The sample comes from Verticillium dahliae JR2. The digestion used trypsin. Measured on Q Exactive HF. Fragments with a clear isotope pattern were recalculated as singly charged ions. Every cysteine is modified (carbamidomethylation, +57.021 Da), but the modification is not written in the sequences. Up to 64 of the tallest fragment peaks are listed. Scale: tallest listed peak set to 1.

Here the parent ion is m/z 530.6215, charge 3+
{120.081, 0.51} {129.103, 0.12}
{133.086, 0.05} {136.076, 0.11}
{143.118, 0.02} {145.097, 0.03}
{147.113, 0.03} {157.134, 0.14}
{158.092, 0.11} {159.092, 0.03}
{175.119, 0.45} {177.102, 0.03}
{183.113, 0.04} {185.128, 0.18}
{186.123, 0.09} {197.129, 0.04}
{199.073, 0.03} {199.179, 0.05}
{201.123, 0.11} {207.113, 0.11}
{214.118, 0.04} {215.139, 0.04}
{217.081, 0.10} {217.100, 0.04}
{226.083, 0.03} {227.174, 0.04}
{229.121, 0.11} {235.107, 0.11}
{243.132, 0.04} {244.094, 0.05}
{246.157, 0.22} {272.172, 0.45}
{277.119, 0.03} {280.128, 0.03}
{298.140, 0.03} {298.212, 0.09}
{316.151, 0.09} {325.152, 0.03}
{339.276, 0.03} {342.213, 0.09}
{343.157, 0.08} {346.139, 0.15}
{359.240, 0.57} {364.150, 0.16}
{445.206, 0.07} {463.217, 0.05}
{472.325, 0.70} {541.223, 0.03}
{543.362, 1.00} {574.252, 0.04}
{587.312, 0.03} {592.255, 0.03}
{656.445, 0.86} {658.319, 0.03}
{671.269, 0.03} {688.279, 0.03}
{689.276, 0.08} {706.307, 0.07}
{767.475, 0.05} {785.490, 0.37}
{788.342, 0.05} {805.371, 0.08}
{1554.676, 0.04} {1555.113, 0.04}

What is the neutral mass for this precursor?
1588.843 Da, obtained as 3 × (m/z − 1.00728).

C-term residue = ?
Arginine [R].

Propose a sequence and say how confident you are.
  FSEVENVELALLAR - 0.99

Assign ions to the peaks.
120.081 -> immonium F; 157.134 -> internal LA-CO; 158.092 -> y1-NH3; 175.119 -> y1; 185.128 -> internal LA; 186.123 -> internal NV-CO; 199.073 -> internal SE-H2O; 199.179 -> internal LL-CO; 207.113 -> a2; 214.118 -> internal NV; 215.139 -> internal EL-CO; 217.081 -> internal SE; 217.100 -> b2-H2O; 226.083 -> internal EN-H2O; 227.174 -> internal LL; 235.107 -> b2; 243.132 -> internal EL; 244.094 -> internal EN; 246.157 -> y2; 298.140 -> internal SEV-H2O; 298.212 -> internal LAL; 316.151 -> internal SEV; 342.213 -> y3-NH3; 346.139 -> b3-H2O; 359.240 -> y3; 364.150 -> b3; 445.206 -> b4-H2O; 463.217 -> b4; 472.325 -> y4; 543.362 -> y5; 574.252 -> b5-H2O; 592.255 -> b5; 656.445 -> y6; 689.276 -> b6-NH3; 706.307 -> b6; 767.475 -> y7-H2O; 785.490 -> y7; 788.342 -> b7-NH3; 805.371 -> b7